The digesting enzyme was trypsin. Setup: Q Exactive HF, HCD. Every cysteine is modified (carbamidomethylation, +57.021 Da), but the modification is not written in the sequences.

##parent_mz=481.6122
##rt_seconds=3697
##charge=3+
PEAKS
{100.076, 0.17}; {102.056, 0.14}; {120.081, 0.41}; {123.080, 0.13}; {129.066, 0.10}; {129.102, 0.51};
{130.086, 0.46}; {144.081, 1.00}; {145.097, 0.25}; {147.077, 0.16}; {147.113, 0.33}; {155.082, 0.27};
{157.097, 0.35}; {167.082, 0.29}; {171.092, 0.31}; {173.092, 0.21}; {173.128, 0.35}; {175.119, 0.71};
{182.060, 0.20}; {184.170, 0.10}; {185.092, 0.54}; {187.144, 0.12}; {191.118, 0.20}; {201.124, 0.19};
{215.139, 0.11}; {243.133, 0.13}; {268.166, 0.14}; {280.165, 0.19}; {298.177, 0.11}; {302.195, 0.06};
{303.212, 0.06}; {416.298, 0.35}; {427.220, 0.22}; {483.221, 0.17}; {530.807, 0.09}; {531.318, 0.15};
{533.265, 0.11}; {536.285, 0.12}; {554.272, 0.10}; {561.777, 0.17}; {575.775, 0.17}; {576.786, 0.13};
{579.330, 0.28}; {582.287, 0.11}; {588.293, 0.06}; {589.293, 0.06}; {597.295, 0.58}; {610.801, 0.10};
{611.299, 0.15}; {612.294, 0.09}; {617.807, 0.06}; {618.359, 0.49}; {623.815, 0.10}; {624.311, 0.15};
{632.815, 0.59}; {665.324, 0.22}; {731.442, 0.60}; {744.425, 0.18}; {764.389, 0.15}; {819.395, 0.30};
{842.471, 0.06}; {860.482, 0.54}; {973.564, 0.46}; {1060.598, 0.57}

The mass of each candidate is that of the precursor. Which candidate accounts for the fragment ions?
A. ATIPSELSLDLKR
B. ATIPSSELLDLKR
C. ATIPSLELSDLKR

C, ATIPSLELSDLKR.

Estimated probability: 99%
Peak identities:
102.056 immonium E
145.097 a2
155.082 b2-H2O
173.092 b2
175.119 y1
268.166 b3-H2O
280.165 internal-IPS-H2O
298.177 internal-IPS
303.212 y2
416.298 y3
427.220 internal-PSLE
530.807 y9++
531.318 y4
579.330 y10++
618.359 y5
731.442 y6
842.471 y7-H2O
860.482 y7
973.564 y8
1060.598 y9